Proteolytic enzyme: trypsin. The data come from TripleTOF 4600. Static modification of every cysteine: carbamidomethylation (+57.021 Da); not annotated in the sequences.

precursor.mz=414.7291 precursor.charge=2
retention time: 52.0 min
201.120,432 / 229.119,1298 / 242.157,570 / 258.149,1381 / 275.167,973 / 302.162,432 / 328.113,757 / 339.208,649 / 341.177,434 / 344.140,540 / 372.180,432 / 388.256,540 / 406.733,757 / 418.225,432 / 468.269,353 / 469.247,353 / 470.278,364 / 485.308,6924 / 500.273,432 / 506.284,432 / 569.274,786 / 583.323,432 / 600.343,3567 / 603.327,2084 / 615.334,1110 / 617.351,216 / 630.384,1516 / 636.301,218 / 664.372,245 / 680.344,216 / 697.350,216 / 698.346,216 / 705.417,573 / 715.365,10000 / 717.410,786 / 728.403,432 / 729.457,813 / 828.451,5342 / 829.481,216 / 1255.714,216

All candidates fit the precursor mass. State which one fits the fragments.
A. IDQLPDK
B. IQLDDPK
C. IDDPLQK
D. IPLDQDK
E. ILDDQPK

IDDPLQK, option C.

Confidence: 99%
Labelled peaks:
| m/z | ion |
|---|---|
| 201.120 | a(2) |
| 229.119 | b(2) |
| 258.149 | y(2)-NH3 |
| 275.167 | y(2) |
| 328.113 | int DDP |
| 344.140 | b(3) |
| 388.256 | y(3) |
| 485.308 | y(4) |
| 600.343 | y(5) |
| 697.350 | y(6)-H2O |
| 698.346 | y(6)-NH3 |
| 715.365 | y(6) |
| 828.451 | p |